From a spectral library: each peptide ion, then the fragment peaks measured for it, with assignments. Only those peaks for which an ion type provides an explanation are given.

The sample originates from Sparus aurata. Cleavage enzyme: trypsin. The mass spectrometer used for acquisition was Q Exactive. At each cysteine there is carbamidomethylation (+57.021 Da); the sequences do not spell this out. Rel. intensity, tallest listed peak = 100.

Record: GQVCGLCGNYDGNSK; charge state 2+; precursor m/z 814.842
mz: 133.043, I: 14, ion: imm(C(cam))
mz: 169.060, I: 32, ion: b2-NH3
mz: 186.087, I: 100, ion: b2
mz: 218.059, I: 16, ion: int(CG)
mz: 234.144, I: 20, ion: y2
mz: 331.143, I: 24, ion: int(CGL)
mz: 405.208, I: 21, ion: y4
mz: 520.235, I: 19, ion: y5
mz: 854.363, I: 41, ion: y8
mz: 1014.390, I: 43, ion: y9
mz: 1184.496, I: 44, ion: y11
Match probability: 99%

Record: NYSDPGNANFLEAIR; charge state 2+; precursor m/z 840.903
mz: 136.075, I: 43, ion: imm(Y)
mz: 175.119, I: 15, ion: y1
mz: 250.117, I: 74, ion: a2
mz: 269.123, I: 11, ion: int(PGN)
mz: 278.112, I: 35, ion: b2
mz: 359.239, I: 14, ion: y3
mz: 601.319, I: 22, ion: y11²⁺
mz: 601.365, I: 15, ion: y5
mz: 748.430, I: 12, ion: y6
mz: 862.473, I: 15, ion: y7
mz: 933.510, I: 19, ion: y8
mz: 1104.579, I: 12, ion: y10
mz: 1201.627, I: 100, ion: y11
Match probability: 99%